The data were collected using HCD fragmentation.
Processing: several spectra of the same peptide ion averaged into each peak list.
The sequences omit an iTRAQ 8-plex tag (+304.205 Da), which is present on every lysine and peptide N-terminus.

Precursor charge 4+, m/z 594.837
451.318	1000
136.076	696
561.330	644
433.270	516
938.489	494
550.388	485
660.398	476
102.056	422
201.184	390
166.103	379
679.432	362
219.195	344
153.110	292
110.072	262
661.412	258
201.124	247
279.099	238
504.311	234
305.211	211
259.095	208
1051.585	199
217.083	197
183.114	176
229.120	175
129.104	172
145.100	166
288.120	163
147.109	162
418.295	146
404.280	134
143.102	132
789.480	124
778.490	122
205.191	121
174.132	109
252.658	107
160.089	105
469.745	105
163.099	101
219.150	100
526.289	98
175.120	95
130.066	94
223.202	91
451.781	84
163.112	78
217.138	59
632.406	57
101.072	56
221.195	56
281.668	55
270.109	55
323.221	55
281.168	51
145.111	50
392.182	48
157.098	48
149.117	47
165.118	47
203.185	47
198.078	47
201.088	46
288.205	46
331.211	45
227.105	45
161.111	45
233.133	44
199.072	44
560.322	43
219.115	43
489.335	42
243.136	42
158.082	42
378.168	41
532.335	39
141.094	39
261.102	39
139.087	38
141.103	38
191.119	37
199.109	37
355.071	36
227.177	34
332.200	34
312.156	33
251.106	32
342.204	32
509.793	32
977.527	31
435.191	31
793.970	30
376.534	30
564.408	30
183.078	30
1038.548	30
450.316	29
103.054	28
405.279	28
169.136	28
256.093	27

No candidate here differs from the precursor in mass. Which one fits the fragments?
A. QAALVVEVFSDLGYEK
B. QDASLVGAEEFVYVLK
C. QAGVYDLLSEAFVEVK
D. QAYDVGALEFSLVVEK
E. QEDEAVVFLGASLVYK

The answer is C. How many b and y ions does each candidate match? 3 for A, 3 for B, 10 for C, 6 for D and 2 for E.

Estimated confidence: 0.99
Fragment ions:
451.318	y1
550.388	y2
679.432	y3
778.490	y4
433.270	b1
504.311	b2
561.330	b3
660.398	b4
938.489	b6
1051.585	b7
661.412	y3-H2O
331.211	y3-H2O^2
405.279	a1
632.406	a4
129.104	int GV-CO
157.098	int GV
183.078	int EA-H2O
183.114	int LS-H2O
191.119	int AF-CO
199.072	int SE-H2O
201.088	int EA
201.124	int LS
217.083	int SE
219.115	int AF
227.177	int LL
229.120	int DL
251.106	int YD-CO
270.109	int SEA-H2O
279.099	int YD
288.120	int SEA
342.204	int DLL
378.168	int VYD
392.182	int YDL
435.191	int GVYD
101.072	imm(Q)
102.056	imm(E)
136.076	imm(Y)
305.211	intact tag